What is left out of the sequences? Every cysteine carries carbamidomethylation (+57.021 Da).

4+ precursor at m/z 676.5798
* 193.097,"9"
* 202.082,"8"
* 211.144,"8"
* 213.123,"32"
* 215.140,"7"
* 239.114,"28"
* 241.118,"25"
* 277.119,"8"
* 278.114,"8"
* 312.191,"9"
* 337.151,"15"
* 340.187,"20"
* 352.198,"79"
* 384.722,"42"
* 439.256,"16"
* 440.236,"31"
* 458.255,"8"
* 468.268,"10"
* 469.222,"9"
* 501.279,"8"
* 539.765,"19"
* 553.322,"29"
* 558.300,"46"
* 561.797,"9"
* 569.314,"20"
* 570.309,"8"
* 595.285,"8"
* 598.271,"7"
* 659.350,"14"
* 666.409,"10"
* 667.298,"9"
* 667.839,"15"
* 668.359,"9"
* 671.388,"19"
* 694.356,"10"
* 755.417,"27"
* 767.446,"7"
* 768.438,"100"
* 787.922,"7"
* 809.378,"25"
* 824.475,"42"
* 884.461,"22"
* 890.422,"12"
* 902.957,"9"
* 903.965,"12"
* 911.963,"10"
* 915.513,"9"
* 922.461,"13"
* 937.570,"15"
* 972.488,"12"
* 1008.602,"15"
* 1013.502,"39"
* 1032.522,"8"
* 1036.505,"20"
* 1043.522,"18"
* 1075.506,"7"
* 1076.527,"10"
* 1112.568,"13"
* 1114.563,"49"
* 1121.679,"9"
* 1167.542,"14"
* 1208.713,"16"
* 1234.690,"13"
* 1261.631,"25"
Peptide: AVSGGYSCVTM[Oxidation]GGDHSLAIGTIIGHAR
Probability: 0.90
Mods: oxidation on M11 | Chemical formula: C113H183N35O38S2 | Theoretical neutral mass: 2702.2905 Da | Share of listed intensity explained: 18% | Bonds covered: 11 of 26 | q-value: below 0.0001 | Protein match: Arginase-2, mitochondrial (Arg2, O08691) | Location: 106-132 | Observed mass: 2702.290 Da | Residues the ladder does not order: A1-V9, T10-M11, G12-H15, G24-R27
Assignments: 440.236 y4, 553.322 y5, 666.409 y6, 767.446 y7, 787.922 y16++, 824.475 y8, 902.957 y18-H2O++, 911.963 y18++, 937.570 y9, 1008.602 y10, 1032.522 y20-H2O++, 1076.527 y21-NH3++, 1121.679 y11, 1208.713 y12

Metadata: Source organism: Mus musculus. Sample details: strain: C57BL/6; material: jejunum enterocytes. Digestion of the proteins employed trypsin. The method of fragmentation was HCD.